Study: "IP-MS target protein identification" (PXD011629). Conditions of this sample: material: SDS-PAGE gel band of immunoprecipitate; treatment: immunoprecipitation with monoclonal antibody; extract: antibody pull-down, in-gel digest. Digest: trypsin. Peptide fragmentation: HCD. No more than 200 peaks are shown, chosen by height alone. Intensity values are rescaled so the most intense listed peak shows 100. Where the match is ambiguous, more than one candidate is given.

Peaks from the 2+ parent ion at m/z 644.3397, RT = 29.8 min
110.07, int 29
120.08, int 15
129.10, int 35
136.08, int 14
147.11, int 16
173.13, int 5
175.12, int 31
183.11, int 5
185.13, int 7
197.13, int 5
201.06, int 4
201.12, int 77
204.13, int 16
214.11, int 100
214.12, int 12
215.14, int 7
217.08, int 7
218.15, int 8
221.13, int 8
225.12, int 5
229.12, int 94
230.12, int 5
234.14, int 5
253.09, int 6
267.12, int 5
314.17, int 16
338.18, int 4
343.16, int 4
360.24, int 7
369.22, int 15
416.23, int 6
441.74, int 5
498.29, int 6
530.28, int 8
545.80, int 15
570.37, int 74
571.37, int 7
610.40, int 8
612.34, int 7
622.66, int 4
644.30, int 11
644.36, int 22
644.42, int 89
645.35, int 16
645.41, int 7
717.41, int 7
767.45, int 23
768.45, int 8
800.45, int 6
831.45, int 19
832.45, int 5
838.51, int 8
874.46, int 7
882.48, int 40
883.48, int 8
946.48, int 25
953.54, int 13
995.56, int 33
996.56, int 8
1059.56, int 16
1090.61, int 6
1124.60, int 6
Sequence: VELDNM[Oxidation]PLRGK (firm, 99%)
PTMs: oxidation on M6
Explained intensity: 51%
Cleavages seen: 8 of 10
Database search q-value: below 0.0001
Taxon: Homo sapiens
Residues the ladder does not order: V1-E2, P7-L8
Marked peaks:
y1+ +K: 147.11
y2+ +G: 204.13
y3+ +R: 360.24
y5+ +PL: 570.37
y6+ +M[Oxidation]: 717.41
y7+ +N: 831.45
y7++: 416.23
y8+ +D: 946.48
y9+ +L: 1059.56
y9++: 530.28
b2+ +VE: 229.12
y1-H2O+: 129.10
y7-CH4SO+: 767.45
y8-CH4SO+: 882.48
y9-CH4SO+: 995.56
y9-CH4SO++: 498.29
y10-CH4SO+: 1124.60
a2+: 201.12
parent-CH4SO++: 612.34
internal LDN: 343.16
b2+ M+1: 230.12
y5+ M+1: 571.37
y7-CH4SO+ M+1: 768.45
y7+ M+1: 832.45
y8-CH4SO+ M+1: 883.48
y9-CH4SO+ M+1: 996.56